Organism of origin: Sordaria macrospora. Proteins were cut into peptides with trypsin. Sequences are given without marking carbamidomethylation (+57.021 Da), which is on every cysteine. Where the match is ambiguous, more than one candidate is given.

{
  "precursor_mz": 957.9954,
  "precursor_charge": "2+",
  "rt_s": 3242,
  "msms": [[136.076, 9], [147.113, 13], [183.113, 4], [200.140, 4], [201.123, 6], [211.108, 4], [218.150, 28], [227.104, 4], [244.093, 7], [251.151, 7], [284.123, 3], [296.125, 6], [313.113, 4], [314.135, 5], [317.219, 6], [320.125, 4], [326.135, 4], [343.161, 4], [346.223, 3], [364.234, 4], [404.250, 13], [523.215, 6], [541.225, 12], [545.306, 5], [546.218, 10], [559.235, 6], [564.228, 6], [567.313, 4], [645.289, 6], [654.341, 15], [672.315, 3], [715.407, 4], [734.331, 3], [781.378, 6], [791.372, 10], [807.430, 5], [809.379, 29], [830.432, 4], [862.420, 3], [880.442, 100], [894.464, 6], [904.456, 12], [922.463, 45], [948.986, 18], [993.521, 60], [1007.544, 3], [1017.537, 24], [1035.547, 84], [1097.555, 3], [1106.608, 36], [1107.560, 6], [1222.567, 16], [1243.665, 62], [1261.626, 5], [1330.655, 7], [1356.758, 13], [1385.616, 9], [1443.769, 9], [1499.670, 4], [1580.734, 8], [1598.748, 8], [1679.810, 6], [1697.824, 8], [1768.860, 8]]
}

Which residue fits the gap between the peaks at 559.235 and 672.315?
The distance between the peaks is 113.080, which fits the residue mass of leucine or isoleucine (L/I), 113.084.

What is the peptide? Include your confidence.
{"EVDQSIHLLPESYSVAK": 0.99}

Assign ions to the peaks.
147.113 = y1; 218.150 = y2; 317.219 = y3; 404.250 = y4; 567.313 = y5; 654.341 = y6; 880.442 = y8; 993.521 = y9; 1106.608 = y10; 1243.665 = y11; 1356.758 = y12; 1443.769 = y13; 559.235 = b5; 672.315 = b6; 809.379 = b7; 922.463 = b8; 1035.547 = b9; 1697.824 = b15; 1768.860 = b16; 200.140 = y2-H2O; 862.420 = y8-H2O; 211.108 = b2-H2O; 326.135 = b3-H2O; 541.225 = b5-H2O; 791.372 = b7-H2O; 904.456 = b8-H2O; 1017.537 = b9-H2O; 1330.655 = b12-H2O; 1679.810 = b15-H2O; 201.123 = a2; 781.378 = a7; 894.464 = a8; 948.986 = precursor-H2O 2+; 227.104 = PE internal; 244.093 = DQ internal; 251.151 = IH internal; 296.125 = PES-H2O internal; 314.135 = PES internal; 343.161 = VDQ internal; 364.234 = IHL internal; 564.228 = PESYS internal; 136.076 = immonium Y
Looks chimeric with: DSVNNYDNYDAVELAGR, charge 2, m/z 957.92; its peaks: 545.306 = y5; 715.407 = y7; 830.432 = y8; 1222.567 = y11; 1499.670 = y13